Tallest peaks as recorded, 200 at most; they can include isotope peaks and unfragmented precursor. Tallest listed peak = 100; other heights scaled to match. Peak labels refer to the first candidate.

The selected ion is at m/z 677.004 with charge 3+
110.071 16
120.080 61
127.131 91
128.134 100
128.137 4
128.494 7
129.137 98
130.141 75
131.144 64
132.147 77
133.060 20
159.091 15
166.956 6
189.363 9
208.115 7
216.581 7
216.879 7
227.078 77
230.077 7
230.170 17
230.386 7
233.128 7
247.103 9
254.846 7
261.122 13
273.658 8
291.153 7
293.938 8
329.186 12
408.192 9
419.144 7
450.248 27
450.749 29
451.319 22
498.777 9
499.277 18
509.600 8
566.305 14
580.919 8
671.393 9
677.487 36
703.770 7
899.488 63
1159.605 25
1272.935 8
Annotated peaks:
247.10  y2 +NN
329.19  b3^2 +[+304.2071]-THN
899.49  b5 +LE
450.25  b5^2
498.78  b6^2 +P
1159.61  b7 +Y
230.08  y2-NH3
233.13  internal PY-CO
261.12  internal PY
408.19  internal PYF
110.07  Imm-H
120.08  Imm-F
127.13  tag reporter
128.13  tag reporter
128.14  tag reporter
129.14  tag reporter
130.14  tag reporter
131.14  tag reporter
132.15  tag reporter
450.75  b5^2 isotope
Rank 1: [+304.2071]-THNLEPYFESFINN
Conf.: likely
Lower-ranked matches: none
Measured neutral mass: 2027.990 Da

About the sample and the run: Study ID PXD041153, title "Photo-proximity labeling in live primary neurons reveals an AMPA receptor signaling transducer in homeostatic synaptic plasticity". Sample source (organism): Rattus norvegicus. Antibody-directed photo-proximity biotinylation in live neurons, streptavidin enrichment, digestion, TMT labelling and fractionation; nanoLC C18 120 min gradient on Orbitrap Exploris 480 with FAIMS (-50/-57/-64 V), positive DDA, HCD. Experimental condition: material: primary neurons. The sample was digested using trypsin. Data were collected on Orbitrap Exploris 480. Where isotope peaks gave a fragment's charge, it was converted to its singly charged m/z.